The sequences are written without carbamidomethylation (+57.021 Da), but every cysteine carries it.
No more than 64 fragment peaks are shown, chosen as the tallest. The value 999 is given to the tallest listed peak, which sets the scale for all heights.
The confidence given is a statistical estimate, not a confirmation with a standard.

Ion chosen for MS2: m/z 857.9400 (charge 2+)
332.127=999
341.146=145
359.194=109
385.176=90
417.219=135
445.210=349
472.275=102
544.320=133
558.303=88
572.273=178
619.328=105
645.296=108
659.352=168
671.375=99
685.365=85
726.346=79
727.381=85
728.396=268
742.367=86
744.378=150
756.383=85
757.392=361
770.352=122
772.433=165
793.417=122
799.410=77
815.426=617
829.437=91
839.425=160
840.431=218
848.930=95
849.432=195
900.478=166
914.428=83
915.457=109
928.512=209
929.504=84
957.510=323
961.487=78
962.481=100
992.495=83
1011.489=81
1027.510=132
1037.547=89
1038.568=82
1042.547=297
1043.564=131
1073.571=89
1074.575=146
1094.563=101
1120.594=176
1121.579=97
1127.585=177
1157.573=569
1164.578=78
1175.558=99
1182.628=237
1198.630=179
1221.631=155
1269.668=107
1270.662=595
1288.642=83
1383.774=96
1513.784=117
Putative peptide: AMEILDNLSGAQLDPK (99%)
Chemical formula: C73H123N19O26S
Share of listed intensity explained: 45%
Neutral mass: 1713.865 Da
Peak annotations: 359.194 = y3 | 472.275 = y4 | 671.375 = y6 | 728.396 = y7 | 815.426 = y8 | 928.512 = y9 | 1042.547 = y10 | 1157.573 = y11 | 1270.662 = y12 | 1383.774 = y13 | 332.127 = b3 | 445.210 = b4 | 558.303 = b5 | 770.352 = b7-NH3 | 417.219 = a4 | 848.930 = prec-H2O++ | 849.432 = prec-NH3++

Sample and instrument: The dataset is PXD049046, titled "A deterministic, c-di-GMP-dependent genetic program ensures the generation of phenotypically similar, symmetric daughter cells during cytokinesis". Organism(s): Myxococcus xanthus. The study asks how the diguanylate cyclase DmxA is recruited to the cell division site in Myxococcus xanthus and how its cytokinesis-timed c-di-GMP burst yields phenotypically similar daughter cells. Proximity labelling with miniTurbo-tagged baits (DmxA, FtsK) versus an sfGFP-miniTurbo control was used in cephalexin-treated cells to find divisome partners. Sample details: material: cells; treatment: biotin 100 µM and cephalexin 35 µg/ml; time: 4 h; medium: 1% CTT liquid medium; extract: streptavidin enrichment of biotinylated proteins, on-bead tryptic digest. Proteins were cut into peptides with trypsin. Fragmentation was carried out by HCD, with Orbitrap Exploris 480 as the instrument.